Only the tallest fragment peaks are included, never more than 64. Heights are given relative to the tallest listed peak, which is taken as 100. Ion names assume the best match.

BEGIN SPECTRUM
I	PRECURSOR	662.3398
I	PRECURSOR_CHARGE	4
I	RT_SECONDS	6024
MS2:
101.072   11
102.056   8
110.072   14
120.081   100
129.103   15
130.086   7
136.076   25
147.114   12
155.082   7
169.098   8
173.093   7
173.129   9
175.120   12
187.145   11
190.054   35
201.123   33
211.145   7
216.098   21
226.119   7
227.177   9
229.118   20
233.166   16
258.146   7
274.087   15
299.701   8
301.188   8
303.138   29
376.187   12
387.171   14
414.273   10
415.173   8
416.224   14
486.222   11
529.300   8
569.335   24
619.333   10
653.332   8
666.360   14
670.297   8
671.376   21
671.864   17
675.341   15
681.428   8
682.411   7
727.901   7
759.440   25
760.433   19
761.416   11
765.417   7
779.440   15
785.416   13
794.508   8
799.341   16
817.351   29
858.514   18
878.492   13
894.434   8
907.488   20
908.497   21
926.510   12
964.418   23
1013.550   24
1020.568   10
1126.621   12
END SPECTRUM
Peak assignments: 101.072: imm(Q) | 102.056: imm(E) | 110.072: imm(H) | 120.081: imm(F) | 129.103: y1-H2O | 130.086: y1-NH3 | 136.076: imm(Y) | 147.114: y1 | 155.082: internal GP | 173.093: internal AT | 173.129: internal IS-CO | 201.123: internal IS | 216.098: internal SQ | 229.118: internal LD | 301.188: y3 | 376.187: internal FLD | 387.171: a3 | 414.273: y4 | 415.173: b3 | 529.300: y5 | 619.333: y11-NH3++ | 666.360: y6 | 670.297: b6-H2O | 727.901: y13++ | 779.440: y7 | 785.416: y14++ | 799.341: b7-H2O | 817.351: b7 | 908.497: y8-H2O | 926.510: y8 | 964.418: b8 | 1013.550: y9 | 1126.621: y10
ID: NYHATTEFLDISQLSFIHDLGPK
Probability correct: 0.99
Modified residues: none
Chemical formula: C121H180N30O37
Monoisotopic mass: 2645.3126 Da
Intensity explained: 57%
Bond coverage: 14 of 22
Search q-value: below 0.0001
Organism: Homo sapiens
Precursor neutral mass: 2645.330 Da

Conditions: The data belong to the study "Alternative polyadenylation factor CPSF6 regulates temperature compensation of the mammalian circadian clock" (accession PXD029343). The biological material was derived from Homo sapiens. Experimental condition: strain: U-2 OS; material: cells. Proteolytic enzyme: trypsin. Instrument: Q Exactive HF, HCD.